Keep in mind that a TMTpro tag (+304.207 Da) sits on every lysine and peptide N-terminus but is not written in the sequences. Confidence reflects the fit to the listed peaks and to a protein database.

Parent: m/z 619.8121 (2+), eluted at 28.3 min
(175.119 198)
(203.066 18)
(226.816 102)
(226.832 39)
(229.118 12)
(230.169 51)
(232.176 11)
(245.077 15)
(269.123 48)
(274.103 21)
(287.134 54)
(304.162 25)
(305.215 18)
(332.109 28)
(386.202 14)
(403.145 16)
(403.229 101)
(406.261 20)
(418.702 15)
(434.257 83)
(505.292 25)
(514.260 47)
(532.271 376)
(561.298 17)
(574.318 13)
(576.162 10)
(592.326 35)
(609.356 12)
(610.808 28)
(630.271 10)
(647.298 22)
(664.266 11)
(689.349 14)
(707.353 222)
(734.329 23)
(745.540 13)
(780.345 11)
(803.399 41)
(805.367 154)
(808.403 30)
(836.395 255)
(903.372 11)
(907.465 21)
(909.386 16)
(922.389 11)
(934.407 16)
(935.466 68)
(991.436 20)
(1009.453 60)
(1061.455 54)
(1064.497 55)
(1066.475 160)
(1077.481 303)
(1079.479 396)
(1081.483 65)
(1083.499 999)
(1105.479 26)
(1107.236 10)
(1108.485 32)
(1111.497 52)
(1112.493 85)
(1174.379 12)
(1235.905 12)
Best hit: EASDEVER
ID confidence: very high, 99%
Modifications: only the fixed ones
Molecular formula: C44[13C]7H84N12[15N]2O21
Intensity explained: 42%
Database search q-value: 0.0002
Neutral mass: 1237.610 Da
Stretches of unproven order: none
Peak labels: {"175.119": "y1", "274.103": "ASD internal", "287.134": "y2-NH3", "304.162": "y2", "305.215": "cleaved tag", "332.109": "SDE internal", "386.202": "y3-NH3", "403.145": "ASDE internal", "403.229": "y3", "406.261": "a1", "434.257": "b1", "505.292": "b2", "514.260": "y4-H2O", "532.271": "y4", "574.318": "b3-H2O", "592.326": "b3", "610.808": "precursor-H2O++", "630.271": "y5-NH3", "647.298": "y5", "689.349": "b4-H2O", "707.353": "b4", "734.329": "y6", "805.367": "y7", "808.403": "a5", "836.395": "b5", "907.465": "a6", "935.466": "b6", "1064.497": "b7"}

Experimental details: Peptides were generated by digestion with trypsin. Data acquired on Orbitrap Fusion Lumos.